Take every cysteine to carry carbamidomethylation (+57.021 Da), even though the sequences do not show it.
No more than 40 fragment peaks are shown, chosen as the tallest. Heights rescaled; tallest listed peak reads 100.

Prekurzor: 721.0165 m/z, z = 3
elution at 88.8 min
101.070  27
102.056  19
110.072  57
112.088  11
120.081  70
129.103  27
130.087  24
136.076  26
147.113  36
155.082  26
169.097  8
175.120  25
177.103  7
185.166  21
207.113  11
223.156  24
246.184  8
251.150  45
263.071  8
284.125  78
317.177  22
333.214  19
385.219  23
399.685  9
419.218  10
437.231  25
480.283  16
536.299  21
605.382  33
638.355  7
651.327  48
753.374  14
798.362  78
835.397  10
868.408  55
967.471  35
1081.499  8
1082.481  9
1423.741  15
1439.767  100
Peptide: HLWVDM(ox)PGELVDDASFSVK
P(correct): 0.99
Molecular formula: C97H145N23O31S
Calculated mass: 2160.0198 Da
Mass error: +3.7 ppm
Explained intensity: 68%
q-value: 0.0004
Order not fixed by the main ion series: H1-L2, P7-L10, A14-S15
Assigned peaks: E immonium at 102.06 | H immonium at 110.07 | F immonium at 120.08 | y1-18 at 129.10 | y1-17 at 130.09 | y1 at 147.11 | int PG at 155.08 | a2 at 223.16 | y2 at 246.18 | b2 at 251.15 | int DM(ox) at 263.07 | int PGE at 284.13 | y3 at 333.21 | b6^2+ at 399.69 | b3-18 at 419.22 | b3 at 437.23 | y4 at 480.28 | b4 at 536.30 | y6 at 638.36 | b5 at 651.33 | y7 at 753.37 | b6 at 798.36 | y8 at 868.41 | y9 at 967.47

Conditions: Sample conditions: organism: Treponema sp. T19; material: cell pellet. Digest: trypsin. These spectra were measured on Q Exactive.